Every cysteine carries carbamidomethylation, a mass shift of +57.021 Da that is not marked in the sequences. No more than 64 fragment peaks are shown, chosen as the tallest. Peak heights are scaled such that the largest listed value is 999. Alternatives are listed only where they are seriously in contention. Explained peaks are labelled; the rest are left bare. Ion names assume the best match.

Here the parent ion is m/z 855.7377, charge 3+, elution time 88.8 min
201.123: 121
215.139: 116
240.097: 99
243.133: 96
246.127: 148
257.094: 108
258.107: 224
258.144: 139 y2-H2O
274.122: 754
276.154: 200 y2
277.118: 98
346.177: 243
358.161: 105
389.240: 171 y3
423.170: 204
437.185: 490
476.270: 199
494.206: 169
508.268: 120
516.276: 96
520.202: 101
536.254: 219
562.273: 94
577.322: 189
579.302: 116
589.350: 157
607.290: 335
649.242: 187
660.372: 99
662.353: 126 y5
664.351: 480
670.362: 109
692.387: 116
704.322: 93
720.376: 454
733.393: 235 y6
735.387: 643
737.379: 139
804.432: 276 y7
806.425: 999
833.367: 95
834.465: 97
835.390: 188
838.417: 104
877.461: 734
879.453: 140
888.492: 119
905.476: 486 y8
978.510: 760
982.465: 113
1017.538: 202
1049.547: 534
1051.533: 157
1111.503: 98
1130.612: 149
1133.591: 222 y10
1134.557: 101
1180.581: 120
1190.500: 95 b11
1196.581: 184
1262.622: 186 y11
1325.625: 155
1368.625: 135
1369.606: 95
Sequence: AMESNNELETALEDITAACILEK
Confidence: 90%
Mass error: -2.8 ppm
Bond coverage: 9 of 22
Protein match: Mitochondrial import receptor subunit TOM70 (100121167, A0A7M7G5D9)
Protein positions: 166-188
Probably mixed in: LCYVALDFEQEM[+15.9949]ATAAASTSLEK (3+, m/z 855.40): b2 274.122, b3 437.185, y4 476.270, b4 536.254, y5 577.322, b5 607.290, y6 664.351, b6 720.376, y7 735.387, y8 806.425, y9 877.461, y10 978.510, b8 982.465, y11 1049.547, y12 1196.581, y13 1325.625

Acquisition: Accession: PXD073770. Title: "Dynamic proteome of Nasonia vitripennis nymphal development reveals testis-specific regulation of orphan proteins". This one is from Nasonia vitripennis. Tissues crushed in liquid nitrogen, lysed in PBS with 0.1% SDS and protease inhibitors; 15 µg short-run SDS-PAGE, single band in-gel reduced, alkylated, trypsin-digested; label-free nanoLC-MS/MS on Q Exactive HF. Protease: trypsin. Acquisition instrument: Q Exactive HF.